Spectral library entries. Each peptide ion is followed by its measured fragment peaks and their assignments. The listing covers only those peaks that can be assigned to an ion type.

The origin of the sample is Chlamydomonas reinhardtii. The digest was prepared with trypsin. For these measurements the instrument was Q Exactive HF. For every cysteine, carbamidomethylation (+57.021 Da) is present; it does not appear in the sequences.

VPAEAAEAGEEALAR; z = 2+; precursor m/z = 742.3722
```
1287.628|1.00 <y13>
945.458|0.68 <y9>
1016.500|0.57 <y10>
1216.578|0.48 <y12>
1087.533|0.48 <y11>
816.420|0.39 <y8>
298.140|0.11 <int(PAE)>
175.119|0.08 <y1>
440.213|0.07 <int(PAEAA)>
369.176|0.06 <int(PAEA)>
559.326|0.06 <y5>
397.206|0.05 <b4>
197.128|0.05 <b2>
```
Confidence: 99%

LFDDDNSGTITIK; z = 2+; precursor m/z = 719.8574
```
1178.548|1.00 <y11>
1063.525|0.33 <y10>
233.165|0.23 <a2>
948.492|0.16 <y9>
833.461|0.14 <y8>
120.081|0.12 <immonium F>
361.245|0.11 <y3>
474.323|0.08 <y4>
632.392|0.08 <y6>
260.198|0.06 <y2>
147.113|0.06 <y1>
129.102|0.06 <y1-H2O>
261.160|0.04 <b2>
235.108|0.04 <int(FD-CO)>
348.190|0.03 <a3>
263.102|0.02 <int(FD)>
130.086|0.01 <y1-NH3>
```
Confidence: 99%